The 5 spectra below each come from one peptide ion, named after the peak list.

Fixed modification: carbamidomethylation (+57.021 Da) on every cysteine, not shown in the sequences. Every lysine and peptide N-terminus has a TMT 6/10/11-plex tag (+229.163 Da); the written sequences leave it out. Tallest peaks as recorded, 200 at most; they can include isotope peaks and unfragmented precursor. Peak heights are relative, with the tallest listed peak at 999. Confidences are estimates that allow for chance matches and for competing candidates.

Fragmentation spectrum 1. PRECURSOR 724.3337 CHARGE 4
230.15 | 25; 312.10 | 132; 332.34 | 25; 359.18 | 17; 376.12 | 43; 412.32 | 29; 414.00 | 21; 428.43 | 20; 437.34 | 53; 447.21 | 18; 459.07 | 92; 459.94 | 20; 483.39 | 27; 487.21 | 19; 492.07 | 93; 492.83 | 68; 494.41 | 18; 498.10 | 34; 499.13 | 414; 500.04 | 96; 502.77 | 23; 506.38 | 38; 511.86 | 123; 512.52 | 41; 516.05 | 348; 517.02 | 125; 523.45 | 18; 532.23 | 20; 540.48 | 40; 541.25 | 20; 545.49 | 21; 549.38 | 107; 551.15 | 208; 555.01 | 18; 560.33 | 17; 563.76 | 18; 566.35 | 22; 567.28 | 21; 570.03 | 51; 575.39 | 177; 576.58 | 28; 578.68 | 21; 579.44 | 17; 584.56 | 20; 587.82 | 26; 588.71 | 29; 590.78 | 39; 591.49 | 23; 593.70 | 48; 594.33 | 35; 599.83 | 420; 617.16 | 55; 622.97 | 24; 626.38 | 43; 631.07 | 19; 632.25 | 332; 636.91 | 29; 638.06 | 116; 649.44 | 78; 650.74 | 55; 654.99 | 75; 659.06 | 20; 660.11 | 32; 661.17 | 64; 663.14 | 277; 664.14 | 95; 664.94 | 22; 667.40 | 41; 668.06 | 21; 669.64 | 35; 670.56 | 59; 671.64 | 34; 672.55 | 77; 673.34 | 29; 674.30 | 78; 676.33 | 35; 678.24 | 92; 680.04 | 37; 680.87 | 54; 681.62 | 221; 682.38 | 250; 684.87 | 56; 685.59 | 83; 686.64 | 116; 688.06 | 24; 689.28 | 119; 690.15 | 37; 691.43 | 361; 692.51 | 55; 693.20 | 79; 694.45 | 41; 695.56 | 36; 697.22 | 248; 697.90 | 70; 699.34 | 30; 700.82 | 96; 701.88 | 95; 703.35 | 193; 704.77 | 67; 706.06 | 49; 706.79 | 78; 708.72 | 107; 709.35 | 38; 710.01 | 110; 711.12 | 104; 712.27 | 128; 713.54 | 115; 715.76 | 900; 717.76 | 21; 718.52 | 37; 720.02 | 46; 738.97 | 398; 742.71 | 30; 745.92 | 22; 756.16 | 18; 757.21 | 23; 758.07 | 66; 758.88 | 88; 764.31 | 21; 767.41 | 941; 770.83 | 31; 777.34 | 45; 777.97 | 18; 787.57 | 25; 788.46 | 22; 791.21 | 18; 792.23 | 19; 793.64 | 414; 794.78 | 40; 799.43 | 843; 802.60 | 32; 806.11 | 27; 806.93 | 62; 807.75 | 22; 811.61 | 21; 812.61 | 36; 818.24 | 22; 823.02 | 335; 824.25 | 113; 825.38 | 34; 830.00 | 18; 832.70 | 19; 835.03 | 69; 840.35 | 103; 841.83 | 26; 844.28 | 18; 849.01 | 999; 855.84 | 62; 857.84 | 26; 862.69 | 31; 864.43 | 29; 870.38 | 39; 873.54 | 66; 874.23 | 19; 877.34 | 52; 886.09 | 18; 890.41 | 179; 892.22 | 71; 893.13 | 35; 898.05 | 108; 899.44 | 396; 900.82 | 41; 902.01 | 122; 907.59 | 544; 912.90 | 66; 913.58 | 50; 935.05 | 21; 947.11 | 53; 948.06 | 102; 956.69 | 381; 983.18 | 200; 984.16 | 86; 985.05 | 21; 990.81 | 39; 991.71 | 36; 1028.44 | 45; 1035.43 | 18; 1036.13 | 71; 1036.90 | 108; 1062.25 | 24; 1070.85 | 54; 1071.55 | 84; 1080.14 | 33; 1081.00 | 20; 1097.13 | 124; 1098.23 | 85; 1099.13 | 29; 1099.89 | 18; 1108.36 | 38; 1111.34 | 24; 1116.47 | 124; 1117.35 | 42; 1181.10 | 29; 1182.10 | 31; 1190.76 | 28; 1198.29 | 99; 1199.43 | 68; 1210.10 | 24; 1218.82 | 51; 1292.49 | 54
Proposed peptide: GPDAFRFENVNGYTNCCFGFHR, 99%
Assigned peaks: y2 at 312.10; y3 at 459.07; y3 isotope at 459.94; y7++ at 492.07; b3 at 499.13; b3 isotope at 500.04; y4 at 516.05; y4 isotope at 517.02; b8++ at 575.39; y9++ at 599.83; b9++ at 632.25; y5 at 663.14; y5 isotope at 664.14; b10++ or y10++ at 681.62; y11++ at 710.01; b11++ at 738.97; b12++ at 767.41; y19+++ at 799.43; y6 at 823.02; b13++ at 849.01; b14-H2O++ at 890.41; b14++ at 899.44; b21+++ at 907.59; b15++ at 956.69; y7 at 983.18; y7 isotope at 984.16; y8 at 1097.13; y8 isotope at 1098.23; b17++ at 1116.47; y9 at 1198.29; y9 isotope at 1199.43

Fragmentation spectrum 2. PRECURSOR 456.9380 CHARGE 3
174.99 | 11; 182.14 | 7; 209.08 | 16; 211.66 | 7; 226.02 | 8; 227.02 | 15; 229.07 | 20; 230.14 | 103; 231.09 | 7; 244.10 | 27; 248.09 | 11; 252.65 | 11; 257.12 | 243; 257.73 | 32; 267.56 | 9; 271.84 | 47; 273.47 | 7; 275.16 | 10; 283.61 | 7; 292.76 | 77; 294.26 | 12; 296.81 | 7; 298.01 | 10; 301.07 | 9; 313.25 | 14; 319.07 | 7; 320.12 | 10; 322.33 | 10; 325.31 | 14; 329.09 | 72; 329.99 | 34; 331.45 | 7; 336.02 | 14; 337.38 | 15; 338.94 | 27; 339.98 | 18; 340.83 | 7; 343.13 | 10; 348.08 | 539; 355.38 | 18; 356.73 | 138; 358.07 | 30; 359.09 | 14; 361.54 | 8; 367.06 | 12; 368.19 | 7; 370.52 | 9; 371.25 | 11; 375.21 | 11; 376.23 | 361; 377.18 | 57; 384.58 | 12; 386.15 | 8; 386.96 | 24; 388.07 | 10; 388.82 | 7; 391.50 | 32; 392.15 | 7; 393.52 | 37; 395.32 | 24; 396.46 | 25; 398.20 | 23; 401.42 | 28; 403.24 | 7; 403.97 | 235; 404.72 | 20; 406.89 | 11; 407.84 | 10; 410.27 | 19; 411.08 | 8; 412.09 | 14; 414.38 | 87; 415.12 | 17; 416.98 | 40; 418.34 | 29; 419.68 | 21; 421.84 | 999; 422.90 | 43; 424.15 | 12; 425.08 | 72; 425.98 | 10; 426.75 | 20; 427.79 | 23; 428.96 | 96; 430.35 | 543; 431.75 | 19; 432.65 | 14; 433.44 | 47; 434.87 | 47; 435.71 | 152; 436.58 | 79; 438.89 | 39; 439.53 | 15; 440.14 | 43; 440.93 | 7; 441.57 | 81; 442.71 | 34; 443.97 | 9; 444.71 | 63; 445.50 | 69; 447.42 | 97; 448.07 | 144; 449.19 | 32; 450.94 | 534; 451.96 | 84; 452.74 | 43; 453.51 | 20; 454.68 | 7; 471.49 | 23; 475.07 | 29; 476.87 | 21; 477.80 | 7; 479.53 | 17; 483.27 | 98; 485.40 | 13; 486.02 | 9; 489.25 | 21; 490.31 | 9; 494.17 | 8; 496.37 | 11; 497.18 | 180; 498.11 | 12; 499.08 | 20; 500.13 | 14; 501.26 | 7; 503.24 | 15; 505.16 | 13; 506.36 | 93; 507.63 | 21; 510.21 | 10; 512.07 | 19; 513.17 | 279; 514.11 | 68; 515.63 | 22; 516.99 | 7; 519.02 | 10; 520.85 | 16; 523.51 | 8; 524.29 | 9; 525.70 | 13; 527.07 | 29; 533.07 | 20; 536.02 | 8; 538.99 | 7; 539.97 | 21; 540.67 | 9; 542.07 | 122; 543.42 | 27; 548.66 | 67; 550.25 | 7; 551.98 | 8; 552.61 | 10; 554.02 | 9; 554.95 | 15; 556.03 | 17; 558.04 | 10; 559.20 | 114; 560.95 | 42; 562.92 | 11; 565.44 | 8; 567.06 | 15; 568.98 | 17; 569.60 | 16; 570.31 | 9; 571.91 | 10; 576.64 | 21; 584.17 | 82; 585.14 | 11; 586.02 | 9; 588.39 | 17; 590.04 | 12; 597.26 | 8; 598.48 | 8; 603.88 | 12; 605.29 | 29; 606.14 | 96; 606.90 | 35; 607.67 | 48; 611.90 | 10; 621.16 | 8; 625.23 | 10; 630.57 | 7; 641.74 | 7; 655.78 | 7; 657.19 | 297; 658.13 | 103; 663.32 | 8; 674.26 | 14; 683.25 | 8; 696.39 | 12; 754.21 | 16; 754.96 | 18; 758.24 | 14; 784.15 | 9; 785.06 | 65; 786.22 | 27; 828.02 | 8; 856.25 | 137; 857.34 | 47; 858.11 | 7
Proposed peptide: QALDQAHK, 99%
Assigned peaks: y2++ at 257.12; y4++ at 356.73; y1 at 376.23; y1 isotope at 377.18; y5++ at 414.38; b2 or b6++ at 428.96; precursor-H2O+++ at 450.94; b7++ or y7-H2O++ at 497.18; y7++ at 506.36; y2 at 513.17; b3 at 542.07; y3 at 584.17; y3 isotope at 585.14; b4 at 657.19; b4 isotope at 658.13; b6 at 856.25; b6 isotope at 857.34

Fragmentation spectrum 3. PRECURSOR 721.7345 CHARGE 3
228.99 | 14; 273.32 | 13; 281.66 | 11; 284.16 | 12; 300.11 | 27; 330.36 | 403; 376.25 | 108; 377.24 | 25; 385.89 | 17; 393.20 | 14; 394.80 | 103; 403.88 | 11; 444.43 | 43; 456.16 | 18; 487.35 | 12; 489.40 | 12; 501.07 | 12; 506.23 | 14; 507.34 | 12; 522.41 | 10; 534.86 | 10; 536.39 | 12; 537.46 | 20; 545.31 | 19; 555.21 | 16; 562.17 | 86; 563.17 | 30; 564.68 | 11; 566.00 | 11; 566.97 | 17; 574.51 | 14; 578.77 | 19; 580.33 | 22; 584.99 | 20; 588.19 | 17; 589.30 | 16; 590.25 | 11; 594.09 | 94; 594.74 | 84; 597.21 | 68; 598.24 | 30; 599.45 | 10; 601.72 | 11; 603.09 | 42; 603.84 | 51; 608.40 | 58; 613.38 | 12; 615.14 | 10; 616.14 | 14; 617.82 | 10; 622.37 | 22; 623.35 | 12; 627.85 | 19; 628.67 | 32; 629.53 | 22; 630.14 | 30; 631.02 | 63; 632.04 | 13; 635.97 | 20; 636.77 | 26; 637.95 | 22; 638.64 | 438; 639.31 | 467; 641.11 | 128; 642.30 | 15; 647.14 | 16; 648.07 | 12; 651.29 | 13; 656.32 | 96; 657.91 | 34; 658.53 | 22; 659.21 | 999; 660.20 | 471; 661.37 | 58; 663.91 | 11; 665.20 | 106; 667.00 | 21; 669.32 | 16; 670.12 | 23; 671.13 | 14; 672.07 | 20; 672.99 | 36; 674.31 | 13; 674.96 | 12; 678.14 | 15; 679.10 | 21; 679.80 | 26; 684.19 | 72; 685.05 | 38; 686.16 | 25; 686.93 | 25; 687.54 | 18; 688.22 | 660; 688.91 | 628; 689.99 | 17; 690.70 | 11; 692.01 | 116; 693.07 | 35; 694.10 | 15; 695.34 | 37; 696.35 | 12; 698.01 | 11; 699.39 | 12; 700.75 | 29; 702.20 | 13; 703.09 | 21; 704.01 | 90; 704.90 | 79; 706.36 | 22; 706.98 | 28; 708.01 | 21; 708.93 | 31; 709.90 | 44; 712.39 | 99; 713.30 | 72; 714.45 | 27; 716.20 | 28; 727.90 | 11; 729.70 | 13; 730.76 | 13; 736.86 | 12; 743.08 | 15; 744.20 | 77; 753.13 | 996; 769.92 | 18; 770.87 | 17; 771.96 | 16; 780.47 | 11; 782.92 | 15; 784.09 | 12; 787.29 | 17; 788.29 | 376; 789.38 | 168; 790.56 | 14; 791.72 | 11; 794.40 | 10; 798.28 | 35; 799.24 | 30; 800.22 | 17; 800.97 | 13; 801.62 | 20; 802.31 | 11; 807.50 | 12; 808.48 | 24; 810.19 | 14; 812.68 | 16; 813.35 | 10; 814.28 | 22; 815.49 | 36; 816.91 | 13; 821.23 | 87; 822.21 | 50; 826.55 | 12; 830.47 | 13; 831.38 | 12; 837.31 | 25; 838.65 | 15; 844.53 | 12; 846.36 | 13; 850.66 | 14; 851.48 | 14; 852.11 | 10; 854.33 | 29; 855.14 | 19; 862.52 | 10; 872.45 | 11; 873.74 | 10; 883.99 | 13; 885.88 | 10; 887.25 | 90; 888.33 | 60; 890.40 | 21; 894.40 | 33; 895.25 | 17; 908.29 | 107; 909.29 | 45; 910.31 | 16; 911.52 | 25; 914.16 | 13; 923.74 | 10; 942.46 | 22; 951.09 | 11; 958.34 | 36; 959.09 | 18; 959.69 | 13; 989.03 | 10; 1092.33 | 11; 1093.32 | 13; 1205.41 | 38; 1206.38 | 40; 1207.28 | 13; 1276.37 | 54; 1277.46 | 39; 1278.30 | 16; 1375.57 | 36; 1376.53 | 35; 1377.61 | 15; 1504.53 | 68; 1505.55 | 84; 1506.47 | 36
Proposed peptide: YLWESPSLAVEPWK, 99%
Assigned peaks: y3++ at 330.36; y1 at 376.25; y1 isotope at 377.24; y4++ at 394.80; y2 at 562.17; y2 isotope at 563.17; b8-H2O++ at 594.09; b9++ at 639.31; y3 at 659.21; y3 isotope at 660.20; b10++ at 688.22; b11++ at 753.13; y4 at 788.29; y4 isotope at 789.38; b4 at 821.23; b4 isotope at 822.21; y5 at 887.25; y5 isotope at 888.33; b13++ at 894.40; b5 at 908.29; b5 isotope at 909.29; y6 at 958.34; b8 at 1205.41; b10 at 1375.57; b10 isotope at 1376.53; b11 at 1504.53

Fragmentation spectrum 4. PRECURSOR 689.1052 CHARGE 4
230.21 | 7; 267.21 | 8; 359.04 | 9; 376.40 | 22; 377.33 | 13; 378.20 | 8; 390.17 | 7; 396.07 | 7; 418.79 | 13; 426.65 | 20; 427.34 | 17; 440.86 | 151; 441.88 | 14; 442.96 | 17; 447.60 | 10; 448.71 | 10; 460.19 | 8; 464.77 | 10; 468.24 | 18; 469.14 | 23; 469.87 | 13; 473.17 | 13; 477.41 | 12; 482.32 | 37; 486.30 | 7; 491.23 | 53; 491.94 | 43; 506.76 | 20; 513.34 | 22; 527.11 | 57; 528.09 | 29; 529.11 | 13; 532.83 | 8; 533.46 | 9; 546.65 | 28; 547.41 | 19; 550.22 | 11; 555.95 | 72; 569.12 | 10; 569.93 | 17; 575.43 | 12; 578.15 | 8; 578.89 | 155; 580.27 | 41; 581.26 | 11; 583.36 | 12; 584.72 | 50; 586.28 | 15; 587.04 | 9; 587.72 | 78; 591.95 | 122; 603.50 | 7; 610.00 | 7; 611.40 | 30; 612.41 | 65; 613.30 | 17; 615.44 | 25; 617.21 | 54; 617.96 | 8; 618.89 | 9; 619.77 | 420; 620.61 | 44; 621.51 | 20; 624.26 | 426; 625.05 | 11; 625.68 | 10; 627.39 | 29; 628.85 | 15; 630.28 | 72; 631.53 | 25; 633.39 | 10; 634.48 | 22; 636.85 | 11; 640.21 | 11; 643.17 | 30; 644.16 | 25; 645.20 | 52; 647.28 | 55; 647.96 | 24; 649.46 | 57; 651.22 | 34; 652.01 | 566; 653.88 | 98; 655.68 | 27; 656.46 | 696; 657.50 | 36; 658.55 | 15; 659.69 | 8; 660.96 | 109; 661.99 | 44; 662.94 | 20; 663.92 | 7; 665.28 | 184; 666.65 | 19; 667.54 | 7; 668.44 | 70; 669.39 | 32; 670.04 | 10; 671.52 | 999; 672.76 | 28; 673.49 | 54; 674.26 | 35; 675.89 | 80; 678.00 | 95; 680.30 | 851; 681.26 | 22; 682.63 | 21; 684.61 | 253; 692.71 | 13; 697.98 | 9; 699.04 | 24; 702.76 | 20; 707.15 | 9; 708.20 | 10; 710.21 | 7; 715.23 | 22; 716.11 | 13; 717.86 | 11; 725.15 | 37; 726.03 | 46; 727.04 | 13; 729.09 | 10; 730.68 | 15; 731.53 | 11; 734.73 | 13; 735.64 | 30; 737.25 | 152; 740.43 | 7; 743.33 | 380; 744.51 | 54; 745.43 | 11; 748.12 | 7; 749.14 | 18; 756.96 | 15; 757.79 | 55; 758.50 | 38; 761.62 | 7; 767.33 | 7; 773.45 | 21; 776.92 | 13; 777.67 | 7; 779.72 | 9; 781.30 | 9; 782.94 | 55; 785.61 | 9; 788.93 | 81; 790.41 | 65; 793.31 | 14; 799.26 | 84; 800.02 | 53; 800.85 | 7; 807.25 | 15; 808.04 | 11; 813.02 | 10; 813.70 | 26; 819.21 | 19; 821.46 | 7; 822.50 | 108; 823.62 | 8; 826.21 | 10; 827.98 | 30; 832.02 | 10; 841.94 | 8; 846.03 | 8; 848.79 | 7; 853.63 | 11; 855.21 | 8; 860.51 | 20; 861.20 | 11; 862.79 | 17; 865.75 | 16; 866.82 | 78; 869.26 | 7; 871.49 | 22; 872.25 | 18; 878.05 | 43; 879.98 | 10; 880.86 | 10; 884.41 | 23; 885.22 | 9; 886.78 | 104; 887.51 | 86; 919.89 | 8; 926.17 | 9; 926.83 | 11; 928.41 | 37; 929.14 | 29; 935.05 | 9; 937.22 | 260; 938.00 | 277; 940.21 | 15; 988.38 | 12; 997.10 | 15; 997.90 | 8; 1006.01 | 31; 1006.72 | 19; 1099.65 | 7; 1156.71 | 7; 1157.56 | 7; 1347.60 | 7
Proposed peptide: ELGTLHTEETQEGSQKHEEL, 99%
Assigned peaks: b6++ at 440.86; y4 at 527.11; y8++ at 578.89; y13+++ at 591.95; b4-H2O at 612.41; b4-H2O isotope at 613.30; b4 at 630.28; precursor-H2O++++ at 684.61; b5 or b16+++ at 743.33; b17+++ at 788.93; b12++ or y19+++ at 799.26; y12++ at 822.50; b13++ at 827.98; b14++ at 871.49; y5 at 884.41; y5 isotope at 885.22; y13++ at 886.78; y14++ at 937.22; y15++ at 1006.01

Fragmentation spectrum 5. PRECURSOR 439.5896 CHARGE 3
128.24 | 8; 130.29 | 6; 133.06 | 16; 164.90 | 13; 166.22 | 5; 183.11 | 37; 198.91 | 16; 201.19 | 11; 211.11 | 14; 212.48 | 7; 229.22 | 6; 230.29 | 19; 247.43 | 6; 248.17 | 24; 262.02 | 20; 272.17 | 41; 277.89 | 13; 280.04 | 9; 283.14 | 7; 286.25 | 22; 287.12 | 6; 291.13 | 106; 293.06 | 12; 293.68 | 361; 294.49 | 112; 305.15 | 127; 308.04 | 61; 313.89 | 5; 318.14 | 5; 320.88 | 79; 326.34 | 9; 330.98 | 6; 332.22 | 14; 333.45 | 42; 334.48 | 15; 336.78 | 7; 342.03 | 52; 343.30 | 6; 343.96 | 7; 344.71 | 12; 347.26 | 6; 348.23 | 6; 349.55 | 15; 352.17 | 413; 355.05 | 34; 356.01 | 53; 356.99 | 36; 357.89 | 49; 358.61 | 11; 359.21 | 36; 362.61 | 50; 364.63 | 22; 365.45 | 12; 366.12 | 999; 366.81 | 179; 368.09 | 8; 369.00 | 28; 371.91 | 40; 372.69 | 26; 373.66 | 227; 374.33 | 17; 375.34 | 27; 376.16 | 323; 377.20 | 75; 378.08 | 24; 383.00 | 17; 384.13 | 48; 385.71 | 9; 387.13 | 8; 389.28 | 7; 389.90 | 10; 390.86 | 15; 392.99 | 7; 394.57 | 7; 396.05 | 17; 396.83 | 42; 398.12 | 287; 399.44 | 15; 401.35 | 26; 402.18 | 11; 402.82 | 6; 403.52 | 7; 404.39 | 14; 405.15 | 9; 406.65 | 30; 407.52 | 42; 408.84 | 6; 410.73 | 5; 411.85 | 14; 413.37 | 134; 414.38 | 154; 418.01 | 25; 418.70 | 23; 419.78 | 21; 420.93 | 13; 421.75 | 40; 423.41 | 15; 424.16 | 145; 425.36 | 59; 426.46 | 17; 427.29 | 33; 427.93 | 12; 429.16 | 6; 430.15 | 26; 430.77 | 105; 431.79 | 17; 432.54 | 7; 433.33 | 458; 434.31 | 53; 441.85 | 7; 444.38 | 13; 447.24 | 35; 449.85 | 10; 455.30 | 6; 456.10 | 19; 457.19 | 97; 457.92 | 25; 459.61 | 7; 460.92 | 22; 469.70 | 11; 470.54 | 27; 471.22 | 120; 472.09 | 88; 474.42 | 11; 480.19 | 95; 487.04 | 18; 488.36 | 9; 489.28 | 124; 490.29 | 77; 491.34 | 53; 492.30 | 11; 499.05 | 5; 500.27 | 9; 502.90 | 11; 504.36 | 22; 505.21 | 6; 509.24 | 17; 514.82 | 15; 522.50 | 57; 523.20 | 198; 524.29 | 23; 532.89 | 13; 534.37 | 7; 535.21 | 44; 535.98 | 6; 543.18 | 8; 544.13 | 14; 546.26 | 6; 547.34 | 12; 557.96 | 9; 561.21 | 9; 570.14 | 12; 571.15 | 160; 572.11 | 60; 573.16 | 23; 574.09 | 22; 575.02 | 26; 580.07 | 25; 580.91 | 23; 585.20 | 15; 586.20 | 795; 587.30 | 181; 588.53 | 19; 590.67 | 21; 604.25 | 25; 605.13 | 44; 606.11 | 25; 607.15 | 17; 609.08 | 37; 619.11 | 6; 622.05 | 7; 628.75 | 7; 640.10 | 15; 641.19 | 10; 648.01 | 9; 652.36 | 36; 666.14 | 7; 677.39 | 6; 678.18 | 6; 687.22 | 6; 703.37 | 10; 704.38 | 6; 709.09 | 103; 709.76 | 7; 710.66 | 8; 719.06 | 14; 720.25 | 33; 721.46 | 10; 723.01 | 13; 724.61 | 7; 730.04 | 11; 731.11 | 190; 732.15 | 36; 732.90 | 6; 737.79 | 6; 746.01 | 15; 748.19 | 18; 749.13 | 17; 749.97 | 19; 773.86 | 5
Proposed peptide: GHFCPIK, 90%
Assigned peaks: y3++ at 293.68; b4++ at 366.12; y4++ at 373.66; y1 at 376.16; y1 isotope at 377.20; b2 at 424.16; b2 isotope at 425.36; precursor-H2O+++ at 433.33; b6++ or y2-H2O at 471.22; y2 at 489.28; b3 at 571.15; b3 isotope at 572.11; y3 at 586.20; y3 isotope at 587.30; b4 at 731.11; b4 isotope at 732.15

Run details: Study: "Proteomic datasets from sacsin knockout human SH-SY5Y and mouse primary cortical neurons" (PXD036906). Source species: Mus musculus. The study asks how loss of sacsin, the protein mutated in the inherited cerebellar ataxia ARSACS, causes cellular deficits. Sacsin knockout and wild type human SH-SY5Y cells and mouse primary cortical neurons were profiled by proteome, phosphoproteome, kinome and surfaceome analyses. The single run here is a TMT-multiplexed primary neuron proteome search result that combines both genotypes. Protease: trypsin. Fragmentation | CID. MS2 resolution: low (0.5 m/z tolerance).